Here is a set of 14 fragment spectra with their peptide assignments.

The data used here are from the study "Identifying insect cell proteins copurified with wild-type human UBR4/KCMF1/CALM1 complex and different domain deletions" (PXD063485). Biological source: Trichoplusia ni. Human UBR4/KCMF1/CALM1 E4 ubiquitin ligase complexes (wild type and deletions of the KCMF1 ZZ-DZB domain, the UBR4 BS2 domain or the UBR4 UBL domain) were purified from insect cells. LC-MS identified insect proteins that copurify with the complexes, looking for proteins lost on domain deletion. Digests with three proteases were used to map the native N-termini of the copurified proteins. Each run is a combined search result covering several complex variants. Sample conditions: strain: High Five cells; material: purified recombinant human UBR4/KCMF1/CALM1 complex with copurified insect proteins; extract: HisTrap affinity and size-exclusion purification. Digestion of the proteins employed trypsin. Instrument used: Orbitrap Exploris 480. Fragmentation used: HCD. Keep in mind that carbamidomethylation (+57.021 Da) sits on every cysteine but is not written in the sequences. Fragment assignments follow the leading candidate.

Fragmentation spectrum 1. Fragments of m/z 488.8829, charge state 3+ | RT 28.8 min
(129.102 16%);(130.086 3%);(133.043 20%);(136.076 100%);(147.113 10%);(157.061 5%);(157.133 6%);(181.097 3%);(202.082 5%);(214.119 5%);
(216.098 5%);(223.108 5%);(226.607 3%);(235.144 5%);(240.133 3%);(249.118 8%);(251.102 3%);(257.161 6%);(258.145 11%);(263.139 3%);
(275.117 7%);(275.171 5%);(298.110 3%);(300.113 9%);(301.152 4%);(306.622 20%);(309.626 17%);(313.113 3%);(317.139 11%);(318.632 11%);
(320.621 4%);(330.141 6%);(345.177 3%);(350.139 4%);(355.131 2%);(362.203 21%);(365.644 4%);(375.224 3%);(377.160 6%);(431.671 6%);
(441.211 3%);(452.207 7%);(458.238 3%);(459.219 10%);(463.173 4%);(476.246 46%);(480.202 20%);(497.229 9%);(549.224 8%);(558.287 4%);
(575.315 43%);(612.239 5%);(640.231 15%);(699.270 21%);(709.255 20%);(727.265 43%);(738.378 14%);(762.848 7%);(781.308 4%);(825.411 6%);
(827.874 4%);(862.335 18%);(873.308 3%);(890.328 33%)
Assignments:
  147.11 y1
  275.17 y2
  362.20 y3
  476.25 y4
  575.32 y5
  738.38 y6
  825.41 y7
  317.14 b2
  480.20 b3
  640.23 b4
  320.62 b4++
  727.27 b5
  890.33 b6
  129.10 y1-H2O
  130.09 y1-NH3
  257.16 y2-H2O
  258.15 y2-NH3
  345.18 y3-NH3
  458.24 y4-H2O
  459.22 y4-NH3
  558.29 y5-NH3
  300.11 b2-NH3
  463.17 b3-NH3
  709.26 b5-H2O
  355.13 b5-H2O++
  873.31 b6-NH3
  133.04 a1
  452.21 a3
  612.24 a4
  699.27 a5
  862.34 a6
  202.08 NS internal
  214.12 VN internal
  216.10 SQ internal
  223.11 SY-CO internal
  235.14 YV-CO internal
  251.10 SY internal
  263.14 YV internal
  301.15 VNS internal
  330.14 NSQ internal
  136.08 immonium Y
Top candidate: CRYCSYVNSQK
How sure: 99%
Elemental formula: C60H93N19O20S2
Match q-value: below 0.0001
Taxon: Trichoplusia ni

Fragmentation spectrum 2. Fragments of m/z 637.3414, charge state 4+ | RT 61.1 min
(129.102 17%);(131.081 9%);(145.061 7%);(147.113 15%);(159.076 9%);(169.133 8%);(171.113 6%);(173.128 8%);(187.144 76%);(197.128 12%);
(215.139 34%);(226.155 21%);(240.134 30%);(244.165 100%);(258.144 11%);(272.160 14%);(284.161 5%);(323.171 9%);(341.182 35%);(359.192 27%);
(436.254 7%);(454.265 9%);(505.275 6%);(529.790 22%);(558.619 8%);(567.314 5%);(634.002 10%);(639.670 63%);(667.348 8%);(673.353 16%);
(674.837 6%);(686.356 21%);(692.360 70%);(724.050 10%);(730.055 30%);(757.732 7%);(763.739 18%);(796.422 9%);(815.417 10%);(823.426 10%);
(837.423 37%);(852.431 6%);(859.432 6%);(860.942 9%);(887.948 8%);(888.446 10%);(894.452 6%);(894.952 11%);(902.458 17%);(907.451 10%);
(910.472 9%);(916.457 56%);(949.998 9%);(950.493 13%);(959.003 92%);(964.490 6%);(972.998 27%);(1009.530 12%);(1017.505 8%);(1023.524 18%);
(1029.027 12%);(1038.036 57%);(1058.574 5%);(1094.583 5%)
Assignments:
  147.11 y1
  244.17 y2
  567.31 y5
  284.16 y5++
  1058.57 y9
  529.79 y9++
  796.42 y13++
  860.94 y14++
  910.47 y15++
  959.00 y16++
  639.67 y16+++
  1009.53 y17++
  673.35 y17+++
  1038.04 y18++
  692.36 y18+++
  1094.58 y19++
  730.06 y19+++
  763.74 y20+++
  145.06 b2
  258.14 b3
  359.19 b4
  129.10 y1-H2O
  226.16 y2-H2O
  852.43 y14-NH3++
  950.00 y16-H2O++
  950.49 y16-NH3++
  1029.03 y18-H2O++
  240.13 b3-H2O
  341.18 b4-H2O
  454.27 b5-H2O
  131.08 GT-CO internal
  159.08 GT internal
  169.13 PV-CO internal
  171.11 LG internal
  187.14 IT-CO internal
  197.13 PV internal
  215.14 IT internal
  272.16 TLG internal
Top candidate: GSITLGTPVETRFEPHRTPPEPK
How sure: 99%
Elemental formula: C113H180N32O35
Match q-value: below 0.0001
Taxon: Trichoplusia ni

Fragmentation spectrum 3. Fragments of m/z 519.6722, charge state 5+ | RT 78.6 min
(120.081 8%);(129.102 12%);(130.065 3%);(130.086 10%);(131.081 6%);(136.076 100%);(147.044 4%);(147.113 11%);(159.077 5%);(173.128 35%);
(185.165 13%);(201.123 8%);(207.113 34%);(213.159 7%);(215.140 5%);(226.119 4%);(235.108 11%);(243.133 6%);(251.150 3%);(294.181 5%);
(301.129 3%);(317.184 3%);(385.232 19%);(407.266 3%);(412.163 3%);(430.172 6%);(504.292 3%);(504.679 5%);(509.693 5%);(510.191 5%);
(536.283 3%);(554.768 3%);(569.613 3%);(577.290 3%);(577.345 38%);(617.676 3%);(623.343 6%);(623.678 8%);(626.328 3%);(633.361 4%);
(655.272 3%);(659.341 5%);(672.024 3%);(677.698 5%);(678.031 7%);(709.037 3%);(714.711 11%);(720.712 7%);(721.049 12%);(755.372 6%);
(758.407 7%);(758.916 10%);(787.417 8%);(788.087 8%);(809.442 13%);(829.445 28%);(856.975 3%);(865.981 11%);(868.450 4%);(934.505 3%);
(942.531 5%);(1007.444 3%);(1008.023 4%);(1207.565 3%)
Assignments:
  147.11 y1
  294.18 y2
  407.27 y3
  633.36 y5
  317.18 y5++
  577.35 y9++
  385.23 y9+++
  758.92 y12++
  809.44 y13++
  865.98 y14++
  934.51 y15++
  623.34 y15+++
  677.70 y16+++
  720.71 y17+++
  758.41 y18+++
  787.42 y19+++
  235.11 b2
  129.10 y1-H2O
  130.09 y1-NH3
  856.98 y14-H2O++
  207.11 a2
  131.08 AS-CO internal
  159.08 AS internal
  173.13 SL-CO internal
  201.12 SL internal
  215.14 LT internal
  243.13 LE internal
  251.15 HL internal
  301.13 YH internal
  412.16 EYH-H2O internal
  430.17 EYH internal
  120.08 immonium F
  136.08 immonium Y
  623.68 y15+++ isotope
  678.03 y16+++ isotope
  721.05 y17+++ isotope
Top candidate: YASLEYHLTTFDHRVKPELFK
How sure: 99%
Elemental formula: C122H180N30O33
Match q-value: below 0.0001
Taxon: Trichoplusia ni

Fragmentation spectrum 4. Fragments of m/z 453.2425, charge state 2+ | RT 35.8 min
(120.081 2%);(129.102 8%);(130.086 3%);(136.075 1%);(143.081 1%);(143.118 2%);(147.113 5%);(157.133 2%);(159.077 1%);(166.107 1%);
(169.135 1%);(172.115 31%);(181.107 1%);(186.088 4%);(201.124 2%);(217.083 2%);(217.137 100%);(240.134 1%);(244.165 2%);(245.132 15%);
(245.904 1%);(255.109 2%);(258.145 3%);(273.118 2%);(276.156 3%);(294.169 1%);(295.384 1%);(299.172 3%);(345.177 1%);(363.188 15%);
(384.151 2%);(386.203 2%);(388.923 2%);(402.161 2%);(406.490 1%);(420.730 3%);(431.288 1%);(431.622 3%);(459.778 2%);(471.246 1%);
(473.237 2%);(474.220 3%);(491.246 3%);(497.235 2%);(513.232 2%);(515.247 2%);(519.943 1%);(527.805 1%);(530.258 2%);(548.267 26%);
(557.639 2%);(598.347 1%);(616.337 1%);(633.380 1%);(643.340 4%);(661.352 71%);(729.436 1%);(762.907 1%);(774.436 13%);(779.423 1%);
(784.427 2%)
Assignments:
  147.11 y1
  276.16 y2
  363.19 y3
  491.25 y4
  548.27 y5
  661.35 y6
  774.44 y7
  245.13 b2
  129.10 y1-H2O
  130.09 y1-NH3
  258.15 y2-H2O
  345.18 y3-H2O
  473.24 y4-H2O
  474.22 y4-NH3
  530.26 y5-H2O
  643.34 y6-H2O
  217.14 a2
  186.09 GQ internal
  217.08 SE internal
  255.11 GQS-H2O internal
  273.12 GQS internal
  299.17 LGQ internal
  386.20 LGQS internal
  402.16 GQSE internal
Top candidate: MILGQSEK
How sure: 99%
Elemental formula: C38H68N10O13S
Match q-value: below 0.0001
Taxon: Trichoplusia ni

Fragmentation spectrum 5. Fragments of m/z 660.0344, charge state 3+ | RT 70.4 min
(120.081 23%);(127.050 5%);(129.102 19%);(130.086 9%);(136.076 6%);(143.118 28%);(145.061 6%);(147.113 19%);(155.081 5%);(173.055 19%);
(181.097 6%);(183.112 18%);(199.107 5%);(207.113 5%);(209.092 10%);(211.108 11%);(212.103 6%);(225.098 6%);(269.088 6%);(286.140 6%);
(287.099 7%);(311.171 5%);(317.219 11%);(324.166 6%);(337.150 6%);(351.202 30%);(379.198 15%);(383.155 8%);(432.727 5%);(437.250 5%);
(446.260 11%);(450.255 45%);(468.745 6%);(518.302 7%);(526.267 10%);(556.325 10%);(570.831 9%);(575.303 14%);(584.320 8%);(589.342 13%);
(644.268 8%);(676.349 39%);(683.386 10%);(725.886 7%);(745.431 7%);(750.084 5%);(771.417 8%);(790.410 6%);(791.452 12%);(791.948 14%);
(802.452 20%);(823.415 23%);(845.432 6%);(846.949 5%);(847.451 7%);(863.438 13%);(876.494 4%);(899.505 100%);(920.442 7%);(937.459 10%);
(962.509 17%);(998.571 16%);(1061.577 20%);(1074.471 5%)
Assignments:
  147.11 y1
  518.30 y5
  589.34 y6
  745.43 y8
  802.45 y9
  899.51 y10
  450.26 y10++
  998.57 y11
  791.45 y16++
  876.49 y18++
  129.10 y1-H2O
  130.09 y1-NH3
  209.09 b2-H2O
  379.20 b4-H2O
  526.27 b5-H2O
  863.44 b8-H2O
  962.51 b9-H2O
  1061.58 b10-H2O
  199.11 a2
  127.05 SG-H2O internal
  145.06 SG internal
  155.08 PG internal
  212.10 PGG internal
  225.10 SH internal
  311.17 VPGG internal
  324.17 SHV internal
  437.25 ISHV internal
  120.08 immonium F
  791.95 y16++ isotope
Top candidate: EPGIFISHVVPGGVAARSGK
How sure: 90%
Elemental formula: C89H144N26O25
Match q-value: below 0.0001
Taxon: Trichoplusia ni

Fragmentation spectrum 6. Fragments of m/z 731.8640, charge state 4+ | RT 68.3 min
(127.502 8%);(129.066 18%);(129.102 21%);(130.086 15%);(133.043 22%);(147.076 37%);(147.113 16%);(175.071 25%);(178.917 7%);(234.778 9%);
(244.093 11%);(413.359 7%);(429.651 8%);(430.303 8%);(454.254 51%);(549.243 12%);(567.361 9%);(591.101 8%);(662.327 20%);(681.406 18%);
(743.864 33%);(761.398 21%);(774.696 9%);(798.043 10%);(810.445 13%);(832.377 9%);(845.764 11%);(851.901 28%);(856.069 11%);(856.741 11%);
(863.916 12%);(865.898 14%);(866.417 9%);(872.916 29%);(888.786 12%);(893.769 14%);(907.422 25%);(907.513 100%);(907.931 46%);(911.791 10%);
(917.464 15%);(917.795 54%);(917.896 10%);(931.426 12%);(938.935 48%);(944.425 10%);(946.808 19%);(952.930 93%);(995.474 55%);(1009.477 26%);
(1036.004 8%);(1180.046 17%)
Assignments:
  147.11 y1
  430.30 y4
  567.36 y5
  681.41 y6
  810.45 y7
  454.25 y8++
  917.46 y24+++
  175.07 b2
  872.92 b16++
  952.93 b17++
  1009.48 b18++
  832.38 b22+++
  856.07 b23+++
  893.77 b24+++
  129.10 y1-H2O
  130.09 y1-NH3
  244.09 b3-H2O
  863.92 b16-H2O++
  944.43 b17-NH3++
  147.08 a2
  549.24 PENHA internal
  662.33 PENHAL internal
  133.04 immonium C(cam)
Top candidate: SSSESLNFGRFRTSSTCIPENHALVK
How sure: 90%
Elemental formula: C124H198N38O42S
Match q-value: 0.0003
Taxon: Trichoplusia ni

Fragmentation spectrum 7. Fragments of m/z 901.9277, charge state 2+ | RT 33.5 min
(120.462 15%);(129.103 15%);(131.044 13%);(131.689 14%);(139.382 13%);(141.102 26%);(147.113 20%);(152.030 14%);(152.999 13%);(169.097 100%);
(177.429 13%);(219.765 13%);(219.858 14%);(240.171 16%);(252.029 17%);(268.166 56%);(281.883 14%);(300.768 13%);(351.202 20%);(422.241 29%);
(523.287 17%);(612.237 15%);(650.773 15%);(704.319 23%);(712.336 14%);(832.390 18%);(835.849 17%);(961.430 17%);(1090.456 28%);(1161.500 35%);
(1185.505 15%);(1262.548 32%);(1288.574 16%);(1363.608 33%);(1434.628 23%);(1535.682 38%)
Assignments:
  147.11 y1
  704.32 y6
  961.43 y8
  1090.46 y9
  1161.50 y10
  1262.55 y11
  1363.61 y12
  1434.63 y13
  1535.68 y14
  169.10 b2
  268.17 b3
  129.10 y1-H2O
  351.20 b4-H2O
  422.24 b5-H2O
  523.29 b6-H2O
  141.10 a2
  240.17 a3
Top candidate: PAVTATTAEEQNEADQK
How sure: 99%
Elemental formula: C73H119N21O32
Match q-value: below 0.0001
Taxon: Trichoplusia ni

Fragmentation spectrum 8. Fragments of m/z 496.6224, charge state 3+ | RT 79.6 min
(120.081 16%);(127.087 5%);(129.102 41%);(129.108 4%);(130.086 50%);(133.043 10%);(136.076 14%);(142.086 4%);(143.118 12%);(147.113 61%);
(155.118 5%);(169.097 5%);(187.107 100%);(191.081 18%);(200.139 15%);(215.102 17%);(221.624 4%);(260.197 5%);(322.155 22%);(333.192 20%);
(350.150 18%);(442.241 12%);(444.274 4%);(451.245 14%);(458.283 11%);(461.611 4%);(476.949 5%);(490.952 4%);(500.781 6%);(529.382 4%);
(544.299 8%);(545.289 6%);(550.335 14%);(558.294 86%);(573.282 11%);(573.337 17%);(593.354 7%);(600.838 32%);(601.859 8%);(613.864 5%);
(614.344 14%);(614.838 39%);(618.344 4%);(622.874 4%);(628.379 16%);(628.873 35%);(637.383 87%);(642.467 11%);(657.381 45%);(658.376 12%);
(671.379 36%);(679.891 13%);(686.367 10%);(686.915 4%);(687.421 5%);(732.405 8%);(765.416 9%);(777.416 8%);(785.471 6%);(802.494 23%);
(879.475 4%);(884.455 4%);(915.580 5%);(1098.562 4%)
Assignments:
  147.11 y1
  260.20 y2
  529.38 y4
  642.47 y5
  802.49 y6
  915.58 y7
  601.86 y9++
  637.38 y10++
  686.92 y11++
  458.28 y11+++
  215.10 b2
  442.24 b4
  221.62 b4++
  573.28 b5
  686.37 b6
  558.29 b9++
  614.84 b10++
  671.38 b11++
  129.10 y1-H2O
  130.09 y1-NH3
  785.47 y6-NH3
  593.35 y9-NH3++
  628.87 y10-NH3++
  1098.56 b9-NH3
  187.11 a2
  545.29 a5
  490.95 prec-NH3+++
  133.04 immonium C(cam)
  687.42 y11++ isotope
Top candidate: DVARMICLRIIK
How sure: 99%
Elemental formula: C64H118N20O16S2
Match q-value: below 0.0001
Taxon: Trichoplusia ni

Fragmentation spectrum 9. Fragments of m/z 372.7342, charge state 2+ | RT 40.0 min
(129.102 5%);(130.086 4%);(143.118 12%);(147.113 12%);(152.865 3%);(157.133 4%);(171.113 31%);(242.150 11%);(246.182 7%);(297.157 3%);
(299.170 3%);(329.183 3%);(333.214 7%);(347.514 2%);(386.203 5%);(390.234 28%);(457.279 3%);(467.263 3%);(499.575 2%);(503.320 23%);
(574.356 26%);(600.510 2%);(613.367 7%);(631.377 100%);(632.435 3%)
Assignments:
  147.11 y1
  246.18 y2
  333.21 y3
  390.23 y4
  503.32 y5
  574.36 y6
  631.38 y7
  171.11 b2
  242.15 b3
  129.10 y1-H2O
  130.09 y1-NH3
  613.37 y7-H2O
  143.12 a2
  299.17 GALG internal
  329.18 ALGS internal
Top candidate: LGALGSVK
How sure: 99%
Elemental formula: C33H61N9O10
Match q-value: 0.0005
Taxon: Trichoplusia ni

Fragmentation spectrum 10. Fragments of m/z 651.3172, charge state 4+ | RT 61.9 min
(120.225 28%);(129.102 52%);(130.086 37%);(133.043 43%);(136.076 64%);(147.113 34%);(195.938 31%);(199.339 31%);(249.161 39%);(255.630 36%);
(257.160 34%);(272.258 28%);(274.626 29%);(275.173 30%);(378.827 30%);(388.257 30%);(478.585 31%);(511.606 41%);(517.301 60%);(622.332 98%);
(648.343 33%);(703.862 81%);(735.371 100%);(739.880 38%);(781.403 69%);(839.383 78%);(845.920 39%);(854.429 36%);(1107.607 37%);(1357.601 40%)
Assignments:
  147.11 y1
  275.17 y2
  388.26 y3
  517.30 y4
  648.34 y5
  735.37 y6
  622.33 b10++
  703.86 b11++
  854.43 b14++
  129.10 y1-H2O
  130.09 y1-NH3
  257.16 y2-H2O
  781.40 b13-NH3++
  845.92 b14-NH3++
  133.04 immonium C(cam)
  136.08 immonium Y
Top candidate: LREESQLLHHYATECSMELQK
How sure: 90%
Elemental formula: C110H176N32O37S2
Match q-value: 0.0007
Taxon: Trichoplusia ni

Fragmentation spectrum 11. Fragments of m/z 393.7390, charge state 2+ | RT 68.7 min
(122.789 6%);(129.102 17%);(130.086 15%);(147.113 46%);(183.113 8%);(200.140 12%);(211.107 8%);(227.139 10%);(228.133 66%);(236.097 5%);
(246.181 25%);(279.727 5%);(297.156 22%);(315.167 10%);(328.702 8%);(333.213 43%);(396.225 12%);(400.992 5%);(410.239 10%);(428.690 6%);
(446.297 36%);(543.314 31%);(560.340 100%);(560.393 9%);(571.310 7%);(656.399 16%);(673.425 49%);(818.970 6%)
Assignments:
  147.11 y1
  246.18 y2
  333.21 y3
  446.30 y4
  560.34 y5
  673.43 y6
  227.14 b2
  129.10 y1-H2O
  130.09 y1-NH3
  543.31 y5-NH3
  656.40 y6-NH3
  328.70 y6-NH3++
  200.14 LN-CO internal
  228.13 LN internal
  297.16 NLS-H2O internal
  315.17 NLS internal
Top candidate: (ac)-ALNLSVK
How sure: 99%
Elemental formula: C35H63N9O11
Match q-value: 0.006

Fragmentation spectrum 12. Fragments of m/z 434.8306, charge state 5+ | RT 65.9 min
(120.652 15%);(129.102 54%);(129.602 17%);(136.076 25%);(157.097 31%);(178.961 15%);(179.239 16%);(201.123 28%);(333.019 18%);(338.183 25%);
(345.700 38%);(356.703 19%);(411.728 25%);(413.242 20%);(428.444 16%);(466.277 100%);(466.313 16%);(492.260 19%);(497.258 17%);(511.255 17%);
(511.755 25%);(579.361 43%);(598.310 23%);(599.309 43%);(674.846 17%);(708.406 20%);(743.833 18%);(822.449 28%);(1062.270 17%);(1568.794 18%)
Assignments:
  466.28 y3
  579.36 y4
  708.41 y5
  822.45 y6
  411.73 y6++
  511.76 b8++
  674.85 b11++
  129.10 y1-H2O
  345.70 y5-H2O++
  201.12 a2
  338.18 a3
  136.08 immonium Y
Top candidate: DLHEEELRVQVNEIYRK
How sure: 90%
Elemental formula: C94H152N28O31
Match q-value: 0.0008
Taxon: Trichoplusia ni

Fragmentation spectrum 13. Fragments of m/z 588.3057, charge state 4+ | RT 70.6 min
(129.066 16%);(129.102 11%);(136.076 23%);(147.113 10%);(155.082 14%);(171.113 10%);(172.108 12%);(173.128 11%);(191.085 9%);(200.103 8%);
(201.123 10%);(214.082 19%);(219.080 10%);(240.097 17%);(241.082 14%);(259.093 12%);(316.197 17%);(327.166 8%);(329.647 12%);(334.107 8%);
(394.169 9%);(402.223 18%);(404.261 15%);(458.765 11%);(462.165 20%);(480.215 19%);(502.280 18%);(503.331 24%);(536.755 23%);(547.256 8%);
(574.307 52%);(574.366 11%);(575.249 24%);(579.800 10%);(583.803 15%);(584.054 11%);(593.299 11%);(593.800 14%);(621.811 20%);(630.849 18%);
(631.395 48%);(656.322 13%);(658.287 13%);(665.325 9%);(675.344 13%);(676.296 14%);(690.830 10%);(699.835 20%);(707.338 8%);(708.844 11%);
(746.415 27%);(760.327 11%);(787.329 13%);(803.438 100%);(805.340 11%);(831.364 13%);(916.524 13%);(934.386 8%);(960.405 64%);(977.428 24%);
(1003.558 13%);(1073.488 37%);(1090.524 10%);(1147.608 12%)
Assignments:
  147.11 y1
  404.26 y3
  503.33 y4
  574.37 y5
  631.40 y6
  316.20 y6++
  746.42 y7
  803.44 y8
  402.22 y8++
  916.52 y9
  458.77 y9++
  1003.56 y10
  502.28 y10++
  1147.61 y12
  574.31 y12++
  630.85 y13++
  200.10 b2
  977.43 b8
  1090.52 b9
  129.10 y1-H2O
  760.33 b6-NH3
  831.36 b7-NH3
  960.41 b8-NH3
  480.22 b8-H2O++
  1073.49 b9-NH3
  536.76 b9-H2O++
  593.30 b10-H2O++
  621.81 b11-H2O++
  665.33 b12-H2O++
  708.84 b13-H2O++
  172.11 a2
  583.80 prec-H2O++++
  584.05 prec-NH3++++
  129.07 GA internal
  171.11 LG internal
  173.13 SL-CO internal
  201.12 SL internal
  136.08 immonium Y
  593.80 b10-H2O++ isotope
Top candidate: QAYEREAEILGSSLGDGAVTRK
How sure: 99%
Elemental formula: C99H164N30O36
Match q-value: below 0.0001
Taxon: Trichoplusia ni

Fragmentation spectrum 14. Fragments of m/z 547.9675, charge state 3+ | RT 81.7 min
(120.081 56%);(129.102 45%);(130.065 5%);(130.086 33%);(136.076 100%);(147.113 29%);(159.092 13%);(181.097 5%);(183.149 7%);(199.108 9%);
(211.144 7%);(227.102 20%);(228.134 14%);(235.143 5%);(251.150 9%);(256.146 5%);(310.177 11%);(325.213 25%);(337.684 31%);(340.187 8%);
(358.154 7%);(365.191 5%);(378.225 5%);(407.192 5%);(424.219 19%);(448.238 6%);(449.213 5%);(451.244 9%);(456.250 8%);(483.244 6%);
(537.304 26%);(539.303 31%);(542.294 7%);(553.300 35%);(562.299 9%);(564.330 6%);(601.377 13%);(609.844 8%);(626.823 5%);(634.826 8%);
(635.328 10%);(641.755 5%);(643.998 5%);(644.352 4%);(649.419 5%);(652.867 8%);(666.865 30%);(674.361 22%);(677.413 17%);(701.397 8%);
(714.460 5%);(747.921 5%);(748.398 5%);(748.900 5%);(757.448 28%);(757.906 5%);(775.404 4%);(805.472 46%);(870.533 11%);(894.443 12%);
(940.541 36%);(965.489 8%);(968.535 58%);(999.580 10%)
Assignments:
  147.11 y1
  310.18 y2
  424.22 y3
  537.30 y4
  674.36 y5
  337.68 y5++
  894.44 y7
  965.49 y8
  483.24 y8++
  747.92 y12++
  451.24 b3
  564.33 b4
  677.41 b5
  805.47 b7
  968.54 b8
  553.30 b9++
  609.84 b10++
  666.87 b11++
  748.40 b12++
  129.10 y1-H2O
  130.09 y1-NH3
  407.19 y3-NH3
  649.42 a5
  940.54 a8
  542.29 prec-NH3+++
  228.13 IN internal
  251.15 HI internal
  365.19 HIN internal
  120.08 immonium F
  136.08 immonium Y
  748.90 b12++ isotope
Top candidate: FFRLLAGYHINYK
How sure: 99%
Elemental formula: C81H116N20O17
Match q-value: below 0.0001
Taxon: Trichoplusia ni